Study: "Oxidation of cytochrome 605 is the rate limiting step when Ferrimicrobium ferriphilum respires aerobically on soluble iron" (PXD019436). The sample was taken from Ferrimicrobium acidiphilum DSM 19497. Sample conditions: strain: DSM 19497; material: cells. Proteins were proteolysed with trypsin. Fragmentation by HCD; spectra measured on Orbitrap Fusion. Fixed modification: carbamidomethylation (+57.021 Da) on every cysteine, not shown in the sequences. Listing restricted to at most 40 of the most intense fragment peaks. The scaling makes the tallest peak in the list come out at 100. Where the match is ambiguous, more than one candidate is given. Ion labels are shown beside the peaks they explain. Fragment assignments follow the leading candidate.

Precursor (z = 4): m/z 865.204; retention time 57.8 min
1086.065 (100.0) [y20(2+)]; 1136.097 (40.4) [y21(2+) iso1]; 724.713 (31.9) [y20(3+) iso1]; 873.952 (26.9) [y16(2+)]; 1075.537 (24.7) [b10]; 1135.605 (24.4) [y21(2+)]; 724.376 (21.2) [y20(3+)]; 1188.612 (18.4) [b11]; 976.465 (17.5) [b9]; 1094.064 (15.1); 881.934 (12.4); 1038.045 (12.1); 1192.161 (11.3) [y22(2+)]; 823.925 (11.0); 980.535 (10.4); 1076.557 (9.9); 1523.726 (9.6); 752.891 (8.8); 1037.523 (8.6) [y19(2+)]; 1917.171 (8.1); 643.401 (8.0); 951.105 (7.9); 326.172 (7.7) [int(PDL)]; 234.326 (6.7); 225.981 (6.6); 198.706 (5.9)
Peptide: LSIADEVTM[Oxidation]VIVPDLVTAATRPDGTIDLAMWK (0.60)
Measured neutral mass: 3456.787 Da